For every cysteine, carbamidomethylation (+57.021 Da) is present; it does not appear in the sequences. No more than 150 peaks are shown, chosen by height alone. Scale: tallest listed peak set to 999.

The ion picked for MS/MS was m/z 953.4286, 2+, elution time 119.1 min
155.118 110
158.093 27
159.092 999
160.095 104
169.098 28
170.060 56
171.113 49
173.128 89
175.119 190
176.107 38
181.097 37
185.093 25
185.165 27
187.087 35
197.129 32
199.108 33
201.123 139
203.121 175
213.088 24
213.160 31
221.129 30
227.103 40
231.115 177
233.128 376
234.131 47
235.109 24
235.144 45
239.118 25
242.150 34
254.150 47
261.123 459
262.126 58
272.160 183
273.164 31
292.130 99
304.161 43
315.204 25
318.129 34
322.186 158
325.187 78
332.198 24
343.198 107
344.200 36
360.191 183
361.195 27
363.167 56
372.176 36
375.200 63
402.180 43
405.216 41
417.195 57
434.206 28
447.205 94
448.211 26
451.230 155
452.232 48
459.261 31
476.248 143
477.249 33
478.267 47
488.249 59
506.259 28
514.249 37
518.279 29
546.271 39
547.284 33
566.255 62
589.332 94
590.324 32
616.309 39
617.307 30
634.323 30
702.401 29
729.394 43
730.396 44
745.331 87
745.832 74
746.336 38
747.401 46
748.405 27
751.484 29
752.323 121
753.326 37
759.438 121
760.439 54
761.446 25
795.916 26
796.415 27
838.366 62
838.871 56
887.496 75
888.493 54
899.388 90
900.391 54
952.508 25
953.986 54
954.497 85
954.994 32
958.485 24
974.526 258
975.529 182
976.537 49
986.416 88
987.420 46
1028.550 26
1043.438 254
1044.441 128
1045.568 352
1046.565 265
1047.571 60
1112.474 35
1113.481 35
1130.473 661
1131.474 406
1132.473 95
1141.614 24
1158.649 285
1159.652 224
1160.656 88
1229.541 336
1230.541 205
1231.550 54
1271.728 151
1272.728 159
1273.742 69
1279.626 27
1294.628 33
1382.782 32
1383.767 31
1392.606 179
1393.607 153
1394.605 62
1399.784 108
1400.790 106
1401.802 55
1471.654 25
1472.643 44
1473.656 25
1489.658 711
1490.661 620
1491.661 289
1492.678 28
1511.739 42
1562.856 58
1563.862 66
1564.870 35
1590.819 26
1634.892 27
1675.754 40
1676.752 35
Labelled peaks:
mz,ion
158.093,y1-NH3
159.092,Imm-W
160.095,Imm-W isotope
175.119,y1
203.121,a2
231.115,b2
233.128,PY-CO internal
234.131,PY-CO internal isotope
235.109,SF internal
261.123,PY internal
262.126,PY internal isotope
292.130,GSF internal
318.129,MW internal
322.186,y2
360.191,PYV internal
361.195,PYV internal isotope
417.195,b3
434.206,y3-NH3
447.205,WPY internal
448.211,WPY internal isotope
451.230,y3
452.232,y3 isotope
514.249,b4
546.271,WPYV internal
566.255,y4
745.331,y13 2+
745.832,y13 2+ isotope
746.336,y13 2+ 2nd isotope
752.323,y6
753.326,y6 isotope
838.366,y14 2+
838.871,y14 2+ isotope
899.388,y7
900.391,y7 isotope
986.416,y8
987.420,y8 isotope
1043.438,y9
1044.441,y9 isotope
1112.474,y10-H2O
1113.481,y10-H2O isotope
1130.473,y10
1131.474,y10 isotope
1132.473,y10 2nd isotope
1229.541,y11
1230.541,y11 isotope
1231.550,y11 2nd isotope
1392.606,y12
1393.607,y12 isotope
1394.605,y12 2nd isotope
1471.654,y13-H2O
1472.643,y13-NH3
1473.656,y13-NH3 isotope
1489.658,y13
1490.661,y13 isotope
1491.661,y13 2nd isotope
1675.754,y14
1676.752,y14 isotope
ID: VMWPYVSGSFGEDEFR - almost certain
PTMs: none; Monoisotopic mass: 1904.8403 Da; Matched intensity: 59%; Bond coverage: 13 of 15
Probable second peptide in the scan: SLAAYQLLASQGLLTAER (2+), giving b2 201.123, b3 272.160, y2 304.161, b4 343.198, y3 375.200, y4 476.248, b5 506.259, y5 589.332, b6 634.323, b7 747.401, y7 759.438, y8 887.496, y9 974.526, y10 1045.568, y11 1158.649, y12 1271.728, y13 1399.784, y14 1562.856

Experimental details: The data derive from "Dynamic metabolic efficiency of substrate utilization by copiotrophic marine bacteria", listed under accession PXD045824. The study's record names Alteromonas macleodii and Ruegeria pomeroyi DSS-3. Conditions of this sample: strain: DSS-3; material: cells; medium: glucose + acetate. Proteins were proteolysed with trypsin. Instrument for these spectra: Orbitrap Fusion.